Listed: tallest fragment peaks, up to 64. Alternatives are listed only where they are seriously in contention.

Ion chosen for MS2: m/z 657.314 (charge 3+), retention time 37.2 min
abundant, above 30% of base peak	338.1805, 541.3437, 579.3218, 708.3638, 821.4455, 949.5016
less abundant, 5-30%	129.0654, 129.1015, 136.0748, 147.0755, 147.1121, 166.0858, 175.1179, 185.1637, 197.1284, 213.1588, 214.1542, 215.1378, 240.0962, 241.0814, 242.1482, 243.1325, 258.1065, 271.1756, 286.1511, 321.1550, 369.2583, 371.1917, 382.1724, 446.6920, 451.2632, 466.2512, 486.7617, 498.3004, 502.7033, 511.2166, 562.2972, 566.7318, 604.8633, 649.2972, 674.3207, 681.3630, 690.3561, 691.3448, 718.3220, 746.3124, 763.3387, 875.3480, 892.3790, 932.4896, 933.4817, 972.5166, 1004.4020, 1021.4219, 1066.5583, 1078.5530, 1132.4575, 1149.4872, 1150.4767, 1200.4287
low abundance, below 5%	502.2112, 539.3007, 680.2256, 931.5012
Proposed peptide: VLREC[+47.9847]NEEQLEQIYR
Confidence: 0.90
Also possible: n/a
Theoretical neutral mass: 1968.9211 Da; Share of listed intensity explained: 81%; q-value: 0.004; Protein match: Vitellogenin-6 (vit-6, P18948); Taxon: Caenorhabditis elegans; Residues whose order the peaks leave open: V1-L2
Assigned peaks:
708.36 y5
821.45 y6
579.32 y4
338.18 y2
949.50 y7
763.34 b6
892.38 b7
451.26 y3
175.12 y1
498.30 b4
369.26 b3
932.49 y7-NH3
446.69 b7^2
240.10 int EQ-H2O
690.36 y5-H2O
1021.42 b8
746.31 b6-NH3
1149.49 b9
185.16 a2
1078.55 y8
136.07 immonium Y
258.11 int EQ
875.35 b7-NH3
562.30 y4-NH3
691.34 y5-NH3
1004.40 b8-NH3
1132.46 b9-NH3
382.17 b6^2
511.22 b8^2
649.30 b5
502.70 b8-NH3^2
371.19 int EQL
215.14 int LE-CO
566.73 b9-NH3^2
243.13 int LE
286.15 int RE
213.16 b2
321.16 y2-NH3
466.25 y7-H2O^2
242.15 int QL
214.15 int QL-CO
931.50 y7-H2O
502.21 b8-H2O^2

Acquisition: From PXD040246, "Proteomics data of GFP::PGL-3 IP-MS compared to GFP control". The analysed material came from Caenorhabditis elegans. Conditions of this sample: material: embryos; treatment: heat stress (26 °C); extract: GFP-Trap immunoprecipitation. Digestion enzyme: trypsin. Measured on Orbitrap Exploris 480 (HCD).